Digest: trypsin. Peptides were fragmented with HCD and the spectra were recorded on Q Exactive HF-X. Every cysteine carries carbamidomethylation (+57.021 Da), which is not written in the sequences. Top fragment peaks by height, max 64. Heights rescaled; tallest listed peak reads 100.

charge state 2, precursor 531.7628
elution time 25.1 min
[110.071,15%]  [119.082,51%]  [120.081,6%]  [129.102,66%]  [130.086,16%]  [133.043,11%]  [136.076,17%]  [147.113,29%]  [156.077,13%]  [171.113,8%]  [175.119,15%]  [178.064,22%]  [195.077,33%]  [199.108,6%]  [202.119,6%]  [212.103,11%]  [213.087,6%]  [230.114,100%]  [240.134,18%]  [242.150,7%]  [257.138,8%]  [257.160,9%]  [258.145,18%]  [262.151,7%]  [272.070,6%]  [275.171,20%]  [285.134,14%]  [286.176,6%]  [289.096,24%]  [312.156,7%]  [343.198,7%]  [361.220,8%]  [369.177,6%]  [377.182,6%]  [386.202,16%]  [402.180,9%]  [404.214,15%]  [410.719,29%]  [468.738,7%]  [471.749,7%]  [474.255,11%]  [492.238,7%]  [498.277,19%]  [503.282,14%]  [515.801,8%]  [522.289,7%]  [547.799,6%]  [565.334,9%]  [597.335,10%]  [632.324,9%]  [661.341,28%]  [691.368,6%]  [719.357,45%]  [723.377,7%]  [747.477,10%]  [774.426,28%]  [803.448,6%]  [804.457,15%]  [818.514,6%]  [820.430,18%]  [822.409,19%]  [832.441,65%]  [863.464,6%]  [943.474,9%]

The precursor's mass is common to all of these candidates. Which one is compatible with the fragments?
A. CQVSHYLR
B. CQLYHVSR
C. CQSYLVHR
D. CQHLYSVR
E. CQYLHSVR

The answer is B. How many b and y ions does each candidate match? 3 for A, 8 for B, 3 for C, 4 for D and 5 for E.

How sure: 99%
Fragment matches: {"774.426": "y6", "661.341": "y5", "289.096": "b2", "498.277": "y4", "136.076": "imm. Y", "175.119": "y1", "110.071": "imm. H", "133.043": "a1", "402.180": "b3", "361.220": "y3", "262.151": "y2", "272.070": "b2-NH3"}
Likely interfering peptide: TQLSEVEQK (2+, m/z 531.28): y1 147.113, b2 230.114, y2 275.171, b3 343.198, y3 404.214, y4 503.282, y5 632.324, y6 719.357, y7 832.441